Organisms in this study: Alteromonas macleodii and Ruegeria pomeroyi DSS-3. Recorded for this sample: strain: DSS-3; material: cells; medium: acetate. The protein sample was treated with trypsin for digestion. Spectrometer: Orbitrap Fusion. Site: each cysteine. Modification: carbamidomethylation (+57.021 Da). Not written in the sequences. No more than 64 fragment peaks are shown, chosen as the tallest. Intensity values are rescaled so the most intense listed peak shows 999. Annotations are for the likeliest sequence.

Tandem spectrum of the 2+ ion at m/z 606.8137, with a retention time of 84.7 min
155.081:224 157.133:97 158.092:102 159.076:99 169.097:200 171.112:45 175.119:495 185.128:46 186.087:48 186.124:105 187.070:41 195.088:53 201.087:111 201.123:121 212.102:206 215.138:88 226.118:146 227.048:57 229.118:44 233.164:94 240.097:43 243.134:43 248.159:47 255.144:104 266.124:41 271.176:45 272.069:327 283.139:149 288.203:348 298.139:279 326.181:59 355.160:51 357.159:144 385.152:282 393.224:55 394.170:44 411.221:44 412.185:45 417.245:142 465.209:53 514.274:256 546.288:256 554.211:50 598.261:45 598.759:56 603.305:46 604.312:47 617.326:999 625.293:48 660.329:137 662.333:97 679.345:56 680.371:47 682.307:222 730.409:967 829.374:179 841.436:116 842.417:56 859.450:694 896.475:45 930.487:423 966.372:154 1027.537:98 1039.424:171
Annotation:
- y1 +R, 175.12
- y2 +L, 288.20
- y3 +E, 417.25
- y4 +E, 546.29
- y5 +A, 617.33
- y6 +I, 730.41
- y7 +E, 859.45
- y8 +A, 930.49
- y9 +P, 1027.54
- y9^2, 514.27
- b3 +AGG, 186.09
- b4 +P, 283.14
- y2-17, 271.18
- y7-18, 841.44
- y7-17, 842.42
- b6-18, 465.21
- a3, 158.09
- a4, 255.14
- GP internal, 155.08
- IA-28 internal, 157.13
- PA internal, 169.10
- IA internal, 185.13
- AE internal, 201.09
- GGP internal, 212.10
- EI-28 internal, 215.14
- GPA internal, 226.12
- EI internal, 243.13
- PAE internal, 298.14
- GPAE internal, 355.16
- PAEI internal, 411.22
Ranking: {"AGGPAEIAEELR": 0.99}
Mods: none
Molecular formula: C51H85N15O19
Mass error: -1.5 ppm
Share of listed intensity explained: 69%
Cleavages seen: 9 of 11
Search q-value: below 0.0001
Measured neutral mass: 1211.613 Da